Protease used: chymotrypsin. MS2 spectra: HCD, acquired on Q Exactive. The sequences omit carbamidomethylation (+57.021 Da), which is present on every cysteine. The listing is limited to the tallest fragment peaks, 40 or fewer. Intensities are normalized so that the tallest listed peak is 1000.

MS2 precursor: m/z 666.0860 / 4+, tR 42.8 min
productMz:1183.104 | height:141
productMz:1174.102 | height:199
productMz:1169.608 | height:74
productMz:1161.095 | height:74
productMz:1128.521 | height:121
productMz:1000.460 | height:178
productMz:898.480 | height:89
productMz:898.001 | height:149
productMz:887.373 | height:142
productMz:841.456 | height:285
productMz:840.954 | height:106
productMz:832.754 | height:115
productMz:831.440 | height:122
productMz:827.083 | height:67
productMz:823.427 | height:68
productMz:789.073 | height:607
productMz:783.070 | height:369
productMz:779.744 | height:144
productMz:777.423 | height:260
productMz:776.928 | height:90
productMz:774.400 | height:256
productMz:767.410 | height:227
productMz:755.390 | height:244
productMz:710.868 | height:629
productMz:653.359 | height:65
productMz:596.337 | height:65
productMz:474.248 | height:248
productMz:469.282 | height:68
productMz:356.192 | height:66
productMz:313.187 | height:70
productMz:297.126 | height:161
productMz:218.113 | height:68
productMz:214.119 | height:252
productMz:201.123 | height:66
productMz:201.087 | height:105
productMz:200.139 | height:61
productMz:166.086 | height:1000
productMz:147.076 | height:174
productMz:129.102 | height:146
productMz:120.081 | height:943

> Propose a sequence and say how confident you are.
VNVKEHSRQINDIQLSRDMTMF
ID confidence: very strong

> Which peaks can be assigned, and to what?
166.086 y1, 120.081 Imm-F, 710.868 b12²⁺, 789.073 b20³⁺, 214.119 b2, 474.248 b12³⁺, 755.390 b19³⁺, 767.410 b13²⁺, 1174.102 b20-H2O²⁺, 1000.460 y8, 297.126 y2, 887.373 y7, 1183.104 b20²⁺, 831.440 b14²⁺, 1128.521 y9, 832.754 b21³⁺, 313.187 b3, 201.123 internal-LS, 356.192 internal-QIN, 653.359 b11²⁺, 596.337 b10²⁺

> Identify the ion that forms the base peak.
m/z: 166.086 | Ion: y1 | Description: the last residue (F), charge 1+